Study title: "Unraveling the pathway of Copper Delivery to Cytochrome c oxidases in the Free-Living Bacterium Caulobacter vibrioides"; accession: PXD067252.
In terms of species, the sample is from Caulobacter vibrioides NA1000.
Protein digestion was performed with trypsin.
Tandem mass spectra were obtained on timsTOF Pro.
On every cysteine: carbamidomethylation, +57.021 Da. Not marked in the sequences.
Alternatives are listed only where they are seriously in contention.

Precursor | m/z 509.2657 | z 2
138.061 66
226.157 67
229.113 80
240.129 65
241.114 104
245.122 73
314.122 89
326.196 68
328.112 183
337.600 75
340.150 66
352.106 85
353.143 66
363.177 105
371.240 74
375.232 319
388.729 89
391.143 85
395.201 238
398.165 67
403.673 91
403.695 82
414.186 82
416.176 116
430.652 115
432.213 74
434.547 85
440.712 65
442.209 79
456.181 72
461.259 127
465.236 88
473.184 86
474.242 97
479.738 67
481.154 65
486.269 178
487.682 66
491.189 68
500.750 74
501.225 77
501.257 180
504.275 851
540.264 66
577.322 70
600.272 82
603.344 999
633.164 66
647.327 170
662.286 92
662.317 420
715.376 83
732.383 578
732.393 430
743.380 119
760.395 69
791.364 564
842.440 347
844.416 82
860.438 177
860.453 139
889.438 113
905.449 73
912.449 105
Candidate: KEIADWQK 90%
Share of listed intensity explained: 9%
Bond coverage: 5 of 7
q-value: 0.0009
Protein: UvrABC system protein A (uvrA, A0A0H3CB72)
Location: 168-175
Taxon: Caulobacter vibrioides
Precursor neutral mass: 1016.517 Da
Stretches of unproven order: A4-D5, Q7-K8
Peak assignments:
* 241.114 = b2-NH3
* 371.240 = b3
* 461.259 = y3
* 500.750 = prec-NH3++
* 540.264 = b5-NH3
* 647.327 = y5
* 743.380 = b6
* 760.395 = y6
* 889.438 = y7